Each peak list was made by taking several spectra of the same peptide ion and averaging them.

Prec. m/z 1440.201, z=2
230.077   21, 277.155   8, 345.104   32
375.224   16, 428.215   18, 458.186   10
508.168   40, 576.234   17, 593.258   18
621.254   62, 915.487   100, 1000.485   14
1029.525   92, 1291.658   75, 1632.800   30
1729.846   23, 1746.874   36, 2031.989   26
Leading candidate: NDDYLILDAVN[Deamidated]NQVYVNPTNEVIDK (60%); NDDYLILDAVNNQ[Deamidated]VYVNPTNEVIDK (20%); NDDYLILDAVNN[Deamidated]QVYVNPTNEVIDK (10%)
Positional isomers that this scan does not fully resolve.
Protein: Phosphoenolpyruvate-protein phosphotransferase (ptsI, P08839) | Protein's organism: Escherichia coli
Fragment assignments under the best match: 375.224: y3+, 915.487: y8+, 1029.525: y9+, 1291.658: y11+, 230.077: b2+, 345.104: b3+, 508.168: b4+, 621.254: b5+, 1729.846: y15-H2O+, 593.258: a5+, 277.155: int(YL)

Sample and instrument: Taxonomy: Escherichia coli. Fragmentation: HCD.